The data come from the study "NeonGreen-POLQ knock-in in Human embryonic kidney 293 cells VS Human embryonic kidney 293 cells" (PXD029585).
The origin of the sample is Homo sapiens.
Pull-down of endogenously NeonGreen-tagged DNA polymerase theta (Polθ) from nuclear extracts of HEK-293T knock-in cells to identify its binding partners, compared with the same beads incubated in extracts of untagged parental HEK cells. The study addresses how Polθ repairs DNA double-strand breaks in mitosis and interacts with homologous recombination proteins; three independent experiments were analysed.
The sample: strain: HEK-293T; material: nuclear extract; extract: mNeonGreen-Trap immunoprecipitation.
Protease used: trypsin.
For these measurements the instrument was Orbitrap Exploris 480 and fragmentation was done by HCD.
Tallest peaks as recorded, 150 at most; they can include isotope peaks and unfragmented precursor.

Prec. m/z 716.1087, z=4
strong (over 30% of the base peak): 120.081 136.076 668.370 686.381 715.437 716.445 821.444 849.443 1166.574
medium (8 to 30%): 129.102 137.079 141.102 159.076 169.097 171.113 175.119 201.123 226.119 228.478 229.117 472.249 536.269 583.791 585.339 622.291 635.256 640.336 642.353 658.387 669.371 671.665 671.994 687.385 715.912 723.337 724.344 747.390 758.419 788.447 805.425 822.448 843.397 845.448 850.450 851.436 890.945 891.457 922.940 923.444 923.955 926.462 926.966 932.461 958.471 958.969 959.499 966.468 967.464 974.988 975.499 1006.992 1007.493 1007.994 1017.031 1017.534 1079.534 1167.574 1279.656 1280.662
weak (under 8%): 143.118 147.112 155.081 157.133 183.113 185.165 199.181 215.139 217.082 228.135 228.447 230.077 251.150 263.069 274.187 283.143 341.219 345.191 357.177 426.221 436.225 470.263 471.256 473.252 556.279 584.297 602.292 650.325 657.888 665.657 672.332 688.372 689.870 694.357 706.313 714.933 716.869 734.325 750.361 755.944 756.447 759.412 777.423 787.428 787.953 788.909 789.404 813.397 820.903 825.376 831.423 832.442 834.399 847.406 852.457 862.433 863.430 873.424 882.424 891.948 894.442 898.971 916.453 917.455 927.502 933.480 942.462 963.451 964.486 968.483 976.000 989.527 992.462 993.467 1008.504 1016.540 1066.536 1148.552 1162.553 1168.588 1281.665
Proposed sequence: VRTDITYPAGFM(+15.99)DVISIDKTGENFR 99%
Modifications: oxidation on M12
Chemical formula: C126H197N33O41S
Mass error: -0.3 ppm
Share of listed intensity explained: 61%
Organism: Homo sapiens
Measured neutral mass: 2860.406 Da
Labelled peaks: [(120.081, "b2-NH3^2"), (136.076, "Y immonium"), (137.079, "Y immonium+i"), (141.102, "int(PA-CO)"), (159.076, "int(TG)"), (169.097, "int(PA)"), (175.119, "y1"), (183.113, "int(IS-H2O)"), (201.123, "int(IS)"), (215.139, "int(IT)"), (217.082, "int(TD)"), (226.119, "int(PAG)"), (229.117, "int(DI)"), (263.069, "int(M(+15.99)D)"), (283.143, "y4^2"), (426.221, "y7^2"), (436.225, "y3"), (472.249, "b4"), (473.252, "b4+i"), (583.791, "y10^2"), (584.297, "y10^2+i"), (585.339, "b5"), (622.291, "y5"), (640.336, "y11^2"), (658.387, "a6"), (668.370, "b6-H2O"), (669.371, "b6-H2O+i"), (671.665, "y18^3"), (671.994, "y18^3+i"), (672.332, "y18^3+2i"), (686.381, "b6"), (687.385, "b6+i"), (689.870, "y12^2"), (706.313, "y6-NH3"), (723.337, "y6"), (724.344, "y6+i"), (747.390, "y13^2"), (820.903, "y14^2"), (821.444, "a7"), (822.448, "a7+i"), (831.423, "b7-H2O"), (834.399, "y7-NH3"), (847.406, "b23^3"), (849.443, "b7"), (850.450, "b7+i"), (851.436, "y7"), (862.433, "y15-CH4SO^2"), (890.945, "y16-CH4SO^2"), (894.442, "y15^2"), (922.940, "y16^2"), (923.444, "y16^2+i"), (926.462, "y17-CH4SO^2"), (926.966, "y17-CH4SO^2+i"), (958.471, "y17^2"), (958.969, "y17^2+i"), (966.468, "y8"), (967.464, "y8+i"), (974.988, "y18-CH4SO^2"), (1006.992, "y18^2"), (1007.493, "y18^2+i"), (1007.994, "y18^2+2i"), (1008.504, "y18^2+3i"), (1017.534, "b9"), (1079.534, "y9"), (1148.552, "y10-H2O"), (1166.574, "y10"), (1167.574, "y10+i"), (1168.588, "y10+2i"), (1279.656, "y11"), (1280.662, "y11+i"), (1281.665, "y11+2i")]